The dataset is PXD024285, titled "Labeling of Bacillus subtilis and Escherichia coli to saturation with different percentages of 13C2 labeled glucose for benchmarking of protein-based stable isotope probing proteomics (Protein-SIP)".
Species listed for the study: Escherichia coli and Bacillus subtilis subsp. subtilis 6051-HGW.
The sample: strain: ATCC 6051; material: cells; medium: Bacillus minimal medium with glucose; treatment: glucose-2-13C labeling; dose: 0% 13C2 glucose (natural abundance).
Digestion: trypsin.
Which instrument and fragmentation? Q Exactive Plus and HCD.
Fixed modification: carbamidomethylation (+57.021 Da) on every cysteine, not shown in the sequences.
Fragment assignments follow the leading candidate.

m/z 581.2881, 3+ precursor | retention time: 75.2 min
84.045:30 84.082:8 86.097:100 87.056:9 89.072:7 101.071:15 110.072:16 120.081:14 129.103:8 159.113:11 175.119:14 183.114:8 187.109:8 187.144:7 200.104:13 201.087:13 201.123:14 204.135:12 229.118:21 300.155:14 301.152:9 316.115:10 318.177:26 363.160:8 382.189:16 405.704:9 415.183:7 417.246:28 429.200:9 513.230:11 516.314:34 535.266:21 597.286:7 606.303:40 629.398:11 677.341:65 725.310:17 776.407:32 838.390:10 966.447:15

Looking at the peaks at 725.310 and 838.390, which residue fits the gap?
The spacing of 113.080 matches leucine or isoleucine (L/I), whose residue mass is 113.084.

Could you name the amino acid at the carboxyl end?
R, arginine.

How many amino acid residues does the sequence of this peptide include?
15 residues in total.

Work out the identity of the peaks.
175.119	y1
535.266	y4
606.303	y5
677.341	y6
776.407	y7
382.189	b3
513.230	b4
725.310	b6
363.160	b6^2
838.390	b7
966.447	b8
84.045	imm. Q-NH3
86.097	imm. L/I
101.071	imm. Q
110.072	imm. H

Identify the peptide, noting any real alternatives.
1) IMHMPDLQVAATCVR (99%)
Probable second peptide in the scan: LDAEVSVDGNNLVVNGK [z=3] - y2 204.135, b2 229.118, b3 300.155, y3 318.177, y4 417.246, b4 429.200, y5 516.314, y6 629.398